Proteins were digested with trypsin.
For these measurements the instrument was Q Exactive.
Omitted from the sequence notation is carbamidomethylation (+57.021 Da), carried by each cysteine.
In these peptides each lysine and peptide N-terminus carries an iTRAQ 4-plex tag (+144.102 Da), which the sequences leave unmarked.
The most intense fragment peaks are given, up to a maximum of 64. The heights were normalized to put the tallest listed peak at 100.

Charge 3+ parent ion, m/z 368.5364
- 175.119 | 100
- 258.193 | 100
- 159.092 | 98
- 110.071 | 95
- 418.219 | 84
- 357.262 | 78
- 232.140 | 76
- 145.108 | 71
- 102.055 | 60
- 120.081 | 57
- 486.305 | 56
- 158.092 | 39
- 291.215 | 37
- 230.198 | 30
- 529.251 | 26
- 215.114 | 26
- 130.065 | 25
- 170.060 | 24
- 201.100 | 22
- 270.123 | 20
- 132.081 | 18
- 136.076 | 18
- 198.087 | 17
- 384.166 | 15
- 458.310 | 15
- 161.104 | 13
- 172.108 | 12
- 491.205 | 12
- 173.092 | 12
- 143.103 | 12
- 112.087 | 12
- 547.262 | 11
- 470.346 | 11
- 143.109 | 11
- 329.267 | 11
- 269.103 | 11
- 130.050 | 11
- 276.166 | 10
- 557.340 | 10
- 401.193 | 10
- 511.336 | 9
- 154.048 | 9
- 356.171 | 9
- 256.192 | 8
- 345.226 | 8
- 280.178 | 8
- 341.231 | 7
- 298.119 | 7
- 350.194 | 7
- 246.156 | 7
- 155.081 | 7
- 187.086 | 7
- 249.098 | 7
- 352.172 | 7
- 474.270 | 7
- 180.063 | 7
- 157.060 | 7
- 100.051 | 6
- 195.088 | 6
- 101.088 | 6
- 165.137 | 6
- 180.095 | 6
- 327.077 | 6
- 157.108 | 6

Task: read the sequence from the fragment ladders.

The precursor sits at m/z 368.5364 with charge 3+, so the neutral mass is 1102.587 Da.

Beginning at water plus a proton (19.018), read the y ions from the C-terminus:
y1 175.119: +156.101 = R
y2 232.140: +57.021 = G
y3 418.219: +186.079 = W
y4 547.262: +129.043 = E
Interval from the last y ion to the full peptide (MH+): 556.33 = an unassigned stretch

b-ion series, N-terminus onward, starting at 1.007 (a proton):
b1 258.193: +257.186 = L/I with the terminal +144.10
b2 357.262: +99.069 = V
b3 486.305: +129.043 = E
b4 557.340: +71.035 = A

Peptide match LVEAEWGR; calc. mass 1102.589 Da. Telling L from I takes more than these masses.

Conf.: 0.99
Assigned peaks:
175.119: y1
258.193: b1
159.092: imm(W)
418.219: y3
357.262: b2
232.140: y2
145.108: whole tag
102.055: imm(E)
486.305: b3
158.092: y1-17
230.198: a1
529.251: y4-18
215.114: y2-17
201.100: y3-17^2
458.310: a3
112.087: imm(R-17)
547.262: y4
329.267: a2
557.340: b4
401.193: y3-17
157.108: y1-18